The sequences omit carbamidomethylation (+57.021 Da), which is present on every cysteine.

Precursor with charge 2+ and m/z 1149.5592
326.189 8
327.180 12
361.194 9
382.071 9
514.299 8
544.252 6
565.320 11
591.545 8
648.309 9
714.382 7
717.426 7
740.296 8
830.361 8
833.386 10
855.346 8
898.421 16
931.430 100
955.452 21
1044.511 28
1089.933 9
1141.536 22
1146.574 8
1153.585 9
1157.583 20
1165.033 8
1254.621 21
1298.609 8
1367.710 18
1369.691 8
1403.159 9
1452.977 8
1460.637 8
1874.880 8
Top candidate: (+26.02)-IWVSAGEEGWLLPADAESWR
Estimated confidence: low
Precursor neutral mass: 2297.104 Da
Fragment ions: 931.43 -> y(8); 1044.51 -> y(9); 1141.54 -> b(10); 1254.62 -> b(11); 955.45 -> b(9); 1157.58 -> y(10); 1367.71 -> b(12); 898.42 -> b(8); 565.32 -> b(5)-H2O; 648.31 -> y(5); 361.19 -> y(2); 326.19 -> b(2)

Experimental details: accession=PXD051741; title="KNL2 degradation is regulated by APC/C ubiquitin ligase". Species: Arabidopsis thaliana. Sample conditions: extract: IgG bead affinity purification, in-gel tryptic digest. enzyme=trypsin. Note that the instrument was maXis.